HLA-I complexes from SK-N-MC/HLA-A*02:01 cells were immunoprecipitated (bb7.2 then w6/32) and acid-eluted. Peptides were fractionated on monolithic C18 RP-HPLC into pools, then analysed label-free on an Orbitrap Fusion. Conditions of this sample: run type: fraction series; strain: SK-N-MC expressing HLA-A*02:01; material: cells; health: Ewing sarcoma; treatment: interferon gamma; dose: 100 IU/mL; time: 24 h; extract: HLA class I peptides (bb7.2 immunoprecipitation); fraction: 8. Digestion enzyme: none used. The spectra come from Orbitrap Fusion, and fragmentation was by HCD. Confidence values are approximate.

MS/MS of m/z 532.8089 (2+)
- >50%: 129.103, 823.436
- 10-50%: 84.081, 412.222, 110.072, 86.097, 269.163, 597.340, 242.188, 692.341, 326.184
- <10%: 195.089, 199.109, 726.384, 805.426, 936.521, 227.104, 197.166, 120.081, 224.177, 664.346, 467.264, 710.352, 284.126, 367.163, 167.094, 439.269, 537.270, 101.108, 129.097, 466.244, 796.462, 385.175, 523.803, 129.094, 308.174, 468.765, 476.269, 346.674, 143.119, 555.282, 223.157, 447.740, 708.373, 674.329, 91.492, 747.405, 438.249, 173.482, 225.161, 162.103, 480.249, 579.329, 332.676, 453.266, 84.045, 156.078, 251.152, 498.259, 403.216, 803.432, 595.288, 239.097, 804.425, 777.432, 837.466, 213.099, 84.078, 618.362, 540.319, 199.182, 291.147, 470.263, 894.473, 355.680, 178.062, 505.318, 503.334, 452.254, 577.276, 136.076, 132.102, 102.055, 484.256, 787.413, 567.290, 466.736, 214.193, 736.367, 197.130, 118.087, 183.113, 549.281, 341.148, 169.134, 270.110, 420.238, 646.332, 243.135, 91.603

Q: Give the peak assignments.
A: 132.102 = y1; 269.163 = y2; 326.184 = y3; 439.269 = y4; 540.319 = y5; 597.340 = y6; 726.384 = y7; 823.436 = y8; 412.222 = y8++; 936.521 = y9; 468.765 = y9++; 242.188 = b2; 796.462 = b8; 467.264 = b9++; 251.152 = y2-H2O; 308.174 = y3-H2O; 579.329 = y6-H2O; 708.373 = y7-H2O; 805.426 = y8-H2O; 403.216 = y8-H2O++; 224.177 = b2-H2O; 225.161 = b2-NH3; 101.108 = a1; 214.193 = a2; 523.803 = p-H2O++; 167.094 = internal GH-CO; 195.089 = internal GH; 199.109 = internal PE-CO; 227.104 = internal PE; 284.126 = internal PEG; 385.175 = internal PEGT; 498.259 = internal PEGTL; 555.282 = internal PEGTLG; 84.045 = imm E-H2O; 84.081 = imm K-NH3; 86.097 = imm L/I; 102.055 = imm E; 110.072 = imm H

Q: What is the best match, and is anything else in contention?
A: KLPEGTLGHI
Match probability: 99%